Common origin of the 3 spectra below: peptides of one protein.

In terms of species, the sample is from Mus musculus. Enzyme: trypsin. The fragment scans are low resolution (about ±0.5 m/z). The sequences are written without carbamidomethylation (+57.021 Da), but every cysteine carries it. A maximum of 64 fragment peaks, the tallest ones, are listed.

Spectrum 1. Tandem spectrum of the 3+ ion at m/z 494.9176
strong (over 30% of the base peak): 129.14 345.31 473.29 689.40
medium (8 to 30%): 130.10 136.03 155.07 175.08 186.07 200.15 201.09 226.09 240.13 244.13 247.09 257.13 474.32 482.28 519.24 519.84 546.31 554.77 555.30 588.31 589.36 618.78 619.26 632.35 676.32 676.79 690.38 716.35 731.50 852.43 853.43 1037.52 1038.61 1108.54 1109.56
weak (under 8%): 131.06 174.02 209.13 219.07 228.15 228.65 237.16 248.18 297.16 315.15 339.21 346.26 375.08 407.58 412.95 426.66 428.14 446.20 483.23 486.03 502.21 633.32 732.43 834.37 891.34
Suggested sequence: MDKAGQYTDKGLR, probability 0.99
Marked peaks:
- Y immonium, 136.03
- y(1)+, 175.08
- a(2)+, 219.07
- y(4)++, 237.16
- b(2)+, 247.09
- y(6)++ or y(3)+, 345.31
- b(3)+, 375.08
- y(7)++, 426.66
- b(4)-H2O+, 428.14
- b(4)+, 446.20
- y(4)+, 473.29
- y(4)+ 13C, 474.32
- y(9)++, 519.24
- y(10)++, 554.77
- y(5)+, 588.31
- y(5)+ 13C, 589.36
- y(11)++, 619.26
- y(12)++, 676.79
- y(6)+, 689.40
- y(6)+ 13C, 690.38
- y(7)-H2O+, 834.37
- y(7)+, 852.43
- y(7)+ 13C, 853.43
- y(9)+, 1037.52
- y(9)+ 13C, 1038.61
- y(10)+, 1108.54
- y(10)+ 13C, 1109.56

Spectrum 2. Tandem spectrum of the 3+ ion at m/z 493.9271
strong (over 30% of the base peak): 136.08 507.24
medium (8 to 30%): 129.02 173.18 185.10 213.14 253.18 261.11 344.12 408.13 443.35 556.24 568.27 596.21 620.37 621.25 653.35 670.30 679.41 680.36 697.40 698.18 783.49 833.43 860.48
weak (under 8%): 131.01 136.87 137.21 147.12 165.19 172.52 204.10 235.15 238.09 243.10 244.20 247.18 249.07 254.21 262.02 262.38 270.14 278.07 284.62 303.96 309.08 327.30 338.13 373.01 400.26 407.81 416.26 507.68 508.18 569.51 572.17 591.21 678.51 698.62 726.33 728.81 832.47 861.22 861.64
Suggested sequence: IRYYTYLVM[Oxidation]NK, probability 0.99
Marked peaks:
- y(1)-H2O+, 129.02
- Y immonium, 136.08
- y(1)+, 147.12
- b(2)-NH3+, 253.18
- y(2)+, 261.11
- b(2)+, 270.14
- y(3)+, 408.13
- b(3)-NH3+, 416.26
- y(4)+, 507.24
- b(4)+, 596.21
- y(5)+, 620.37
- b(5)-H2O+, 679.41
- b(5)+, 697.40
- y(6)+, 783.49
- b(6)+, 860.48

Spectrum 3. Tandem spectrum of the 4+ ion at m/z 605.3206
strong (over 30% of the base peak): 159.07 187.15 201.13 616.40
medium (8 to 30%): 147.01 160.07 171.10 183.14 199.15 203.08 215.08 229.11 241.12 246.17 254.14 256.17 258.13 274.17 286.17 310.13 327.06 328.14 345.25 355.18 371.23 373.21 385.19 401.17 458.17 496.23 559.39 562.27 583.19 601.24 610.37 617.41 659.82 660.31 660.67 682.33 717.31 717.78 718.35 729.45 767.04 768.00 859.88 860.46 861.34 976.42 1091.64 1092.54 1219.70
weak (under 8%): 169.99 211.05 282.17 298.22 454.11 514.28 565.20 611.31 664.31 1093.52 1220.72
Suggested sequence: EVVADSVWVDVKDSCIGTLVVK, probability 0.99
Marked peaks:
- y(1)+, 147.01
- W immonium, 159.07
- a(2)+, 201.13
- b(2)-H2O+, 211.05
- b(2)+, 229.11
- y(2)+, 246.17
- b(3)-H2O+, 310.13
- b(3)+, 328.14
- y(3)+, 345.25
- a(4)+, 371.23
- b(5)-H2O+, 496.23
- b(5)+, 514.28
- y(5)+, 559.39
- b(6)-H2O+, 583.19
- b(6)+, 601.24
- y(11)++, 610.37
- y(6)+, 616.40
- y(6)+ 13C, 617.41
- y(12)++, 659.82
- b(12)++, 664.31
- b(7)-H2O+, 682.33
- y(13)++, 717.31
- y(7)+, 729.45
- y(14)++, 767.04
- y(15)++, 859.88
- y(9)+, 976.42
- y(10)+, 1091.64
- y(10)+ 13C, 1092.54
- y(11)+, 1219.70
- y(11)+ 13C, 1220.72

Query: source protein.
Complement C3 (C3, P01027).